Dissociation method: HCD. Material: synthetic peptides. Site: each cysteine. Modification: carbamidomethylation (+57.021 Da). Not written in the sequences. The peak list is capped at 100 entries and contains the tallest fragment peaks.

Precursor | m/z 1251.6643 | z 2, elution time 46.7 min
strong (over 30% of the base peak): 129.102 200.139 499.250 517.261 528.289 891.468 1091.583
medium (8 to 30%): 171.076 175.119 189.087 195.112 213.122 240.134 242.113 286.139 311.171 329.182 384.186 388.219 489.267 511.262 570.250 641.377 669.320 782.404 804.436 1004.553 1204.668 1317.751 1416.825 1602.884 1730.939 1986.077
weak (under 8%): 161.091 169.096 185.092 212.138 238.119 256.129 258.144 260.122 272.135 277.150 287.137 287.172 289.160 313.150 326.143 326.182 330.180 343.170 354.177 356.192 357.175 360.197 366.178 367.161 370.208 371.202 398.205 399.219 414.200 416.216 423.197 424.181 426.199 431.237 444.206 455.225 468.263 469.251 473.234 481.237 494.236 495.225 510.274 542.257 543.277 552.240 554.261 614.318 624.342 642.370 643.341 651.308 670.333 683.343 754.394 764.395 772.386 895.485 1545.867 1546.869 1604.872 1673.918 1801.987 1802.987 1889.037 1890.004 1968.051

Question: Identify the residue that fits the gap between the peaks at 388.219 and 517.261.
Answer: The difference is 129.042, which corresponds to glutamate (E), residue mass 129.043.

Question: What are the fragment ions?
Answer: y1 +R at 175.12, y2 +N at 289.16, y3 +A at 360.20, y4 +A at 431.24, y5 +P at 528.29, y6 +L at 641.38, y7 +Y at 804.44, y8 +S at 891.47, y9 +I at 1004.55, y10 +S at 1091.58, y11 +L at 1204.67, y12 +L at 1317.75, y13 +V at 1416.83, y14 +E at 1545.87, y15 +G at 1602.88, y16 +A at 1673.92, y17 +G at 1730.94, y18 +A at 1801.99, y20 +PS at 1986.08, b2 +TS at 189.09, b3 +A at 260.12, b4 +K at 388.22, b5 +E at 517.26, b6 +P at 614.32, b8 +SA at 772.39, y2-NH3 at 272.14, y3-NH3 at 343.17, y5-NH3 at 511.26, y6-NH3 at 624.34, y20-H2O at 1968.05, b2-H2O at 171.08, b3-H2O at 242.11, b4-H2O at 370.21, b5-H2O at 499.25, b7-H2O at 683.34, a2 at 161.09, a5 at 489.27, internal PA at 169.10, internal PS at 185.09, internal AK at 200.14, internal PSA-H2O at 238.12, internal PAA at 240.13, internal PSA at 256.13, internal KE at 258.14, internal GEV at 286.14, internal SAGA at 287.14, internal SAK at 287.17, internal AKE-H2O at 311.17, internal PSAG at 313.15, internal AKE at 329.18, internal PAAN at 354.18, internal AGEV at 357.18, internal PSAGA at 384.19, internal SAKE at 416.22, y14 isotope at 1546.87, y18 isotope at 1802.99

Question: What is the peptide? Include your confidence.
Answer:
#1 TSAKEPSAGAGEVLLSISYLPAANR, probability 0.99

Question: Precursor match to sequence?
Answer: That is an error of +0.6 ppm, since the calculated m/z is 1251.6636.

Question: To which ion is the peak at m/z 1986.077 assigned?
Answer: m/z 1986.077 is assigned as y20, that is, the last 20 residues (PSAGAGEVLLSISYLPAANR), charge 1+.